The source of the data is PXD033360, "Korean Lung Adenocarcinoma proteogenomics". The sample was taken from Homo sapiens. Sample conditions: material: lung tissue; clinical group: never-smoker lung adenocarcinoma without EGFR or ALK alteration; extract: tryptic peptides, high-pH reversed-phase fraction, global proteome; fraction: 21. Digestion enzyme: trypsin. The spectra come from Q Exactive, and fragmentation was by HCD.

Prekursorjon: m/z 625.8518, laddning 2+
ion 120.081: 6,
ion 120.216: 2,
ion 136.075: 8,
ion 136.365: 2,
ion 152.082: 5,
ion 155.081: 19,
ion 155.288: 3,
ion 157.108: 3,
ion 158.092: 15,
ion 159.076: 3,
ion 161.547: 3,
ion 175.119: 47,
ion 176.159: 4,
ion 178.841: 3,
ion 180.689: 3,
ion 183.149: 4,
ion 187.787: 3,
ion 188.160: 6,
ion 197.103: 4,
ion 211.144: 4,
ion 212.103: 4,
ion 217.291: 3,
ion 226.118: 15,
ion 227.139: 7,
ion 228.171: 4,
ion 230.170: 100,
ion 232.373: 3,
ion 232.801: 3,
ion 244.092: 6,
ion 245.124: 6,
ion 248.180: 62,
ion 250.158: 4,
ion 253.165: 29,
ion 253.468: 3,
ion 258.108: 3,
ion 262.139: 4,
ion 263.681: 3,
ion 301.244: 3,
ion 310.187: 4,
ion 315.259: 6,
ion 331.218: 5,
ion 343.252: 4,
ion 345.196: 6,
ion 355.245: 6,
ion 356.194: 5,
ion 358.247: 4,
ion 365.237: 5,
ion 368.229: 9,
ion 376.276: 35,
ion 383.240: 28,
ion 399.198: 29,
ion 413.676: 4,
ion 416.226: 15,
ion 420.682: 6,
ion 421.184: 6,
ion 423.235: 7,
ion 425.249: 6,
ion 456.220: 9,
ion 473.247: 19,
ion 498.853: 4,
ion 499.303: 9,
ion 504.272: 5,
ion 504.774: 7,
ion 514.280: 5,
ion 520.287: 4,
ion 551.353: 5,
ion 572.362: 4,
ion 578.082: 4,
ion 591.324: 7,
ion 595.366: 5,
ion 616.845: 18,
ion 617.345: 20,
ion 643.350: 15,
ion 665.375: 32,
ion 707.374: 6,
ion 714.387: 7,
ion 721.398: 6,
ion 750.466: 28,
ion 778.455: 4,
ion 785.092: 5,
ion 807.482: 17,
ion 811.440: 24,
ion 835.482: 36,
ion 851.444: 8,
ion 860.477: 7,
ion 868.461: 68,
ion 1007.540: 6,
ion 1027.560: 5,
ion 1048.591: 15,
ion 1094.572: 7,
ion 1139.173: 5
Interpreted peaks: {"y1 +R": 175.119, "y4 +PGS": 416.226, "y5 +G": 473.247, "y7 +GL": 643.350, "y8 +A": 714.387, "y9 +P": 811.440, "y10 +G": 868.461, "b2 +(+42.01)-AL": 227.139, "b3 +R": 383.240, "b7": 665.375, "b8 +L": 778.455, "b9 +G": 835.482, "y1-H2O": 157.108, "y1-NH3": 158.092, "y2-NH3": 245.124, "y4-NH3": 399.198, "y5-NH3": 456.220, "y10-NH3": 851.444, "y11-NH3": 1007.540, "y11-NH3^2+": 504.272, "b4-NH3": 423.235, "b5-NH3": 520.287, "b6-NH3": 591.324, "a3": 355.245, "a8": 750.466, "a9": 807.482, "precursor-H2O^2+": 616.845, "precursor-NH3^2+": 617.345, "internal GP": 155.081, "internal GPG": 212.103, "internal GPA": 226.118}
Rank 1: (+42.01)-ALRGPAGLGPGSR - high
PTMs: acetylation on the N-terminus; Explained intensity: 52%; Cleavages seen: 9 of 12; Protein match: Protein DENND6A (DENND6A, Q8IWF6); Protein positions: 2-14; Organism: Homo sapiens